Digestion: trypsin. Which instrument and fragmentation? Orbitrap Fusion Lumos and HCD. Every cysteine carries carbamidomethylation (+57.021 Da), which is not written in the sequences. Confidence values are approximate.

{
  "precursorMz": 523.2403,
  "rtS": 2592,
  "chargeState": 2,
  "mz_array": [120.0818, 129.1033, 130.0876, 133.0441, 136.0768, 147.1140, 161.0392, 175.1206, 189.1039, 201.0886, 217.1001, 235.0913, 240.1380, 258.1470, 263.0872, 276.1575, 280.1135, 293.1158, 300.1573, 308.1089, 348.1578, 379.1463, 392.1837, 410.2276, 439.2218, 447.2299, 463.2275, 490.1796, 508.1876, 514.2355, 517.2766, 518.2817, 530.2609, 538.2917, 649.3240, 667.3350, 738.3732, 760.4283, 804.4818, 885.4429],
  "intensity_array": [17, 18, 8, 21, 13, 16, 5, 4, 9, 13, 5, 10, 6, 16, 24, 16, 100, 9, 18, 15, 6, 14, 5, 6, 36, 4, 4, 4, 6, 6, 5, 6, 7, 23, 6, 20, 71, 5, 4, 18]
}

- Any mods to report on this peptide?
  None to report.

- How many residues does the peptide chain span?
  8 residues.

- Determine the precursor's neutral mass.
  A neutral mass of 1044.466 Da follows from (m/z − 1.00728) × 2.

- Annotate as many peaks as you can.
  {"147.1140": "y1 +K", "276.1575": "y2 +E", "439.2218": "y3 +Y", "538.2917": "y4 +V", "667.3350": "y5 +E", "738.3732": "y6 +A", "885.4429": "y7 +F", "308.1089": "b2 +CF", "379.1463": "b3 +A", "508.1876": "b4 +E", "129.1033": "y1-H2O", "130.0876": "y1-NH3", "258.1470": "y2-H2O", "649.3240": "y5-H2O", "490.1796": "b4-H2O", "133.0441": "a1", "280.1135": "a2", "514.2355": "p-H2O^2", "201.0886": "AE internal", "293.1158": "YE internal", "300.1573": "AEV internal", "348.1578": "FAE internal", "392.1837": "EVY internal", "447.2299": "FAEV internal", "120.0818": "imm. F", "136.0768": "imm. Y"}

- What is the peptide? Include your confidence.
  CFAEVYEK [very high]

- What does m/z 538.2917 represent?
  m/z 538.2917 corresponds to y4, i.e. the last 4 residues (VYEK), charge 1+.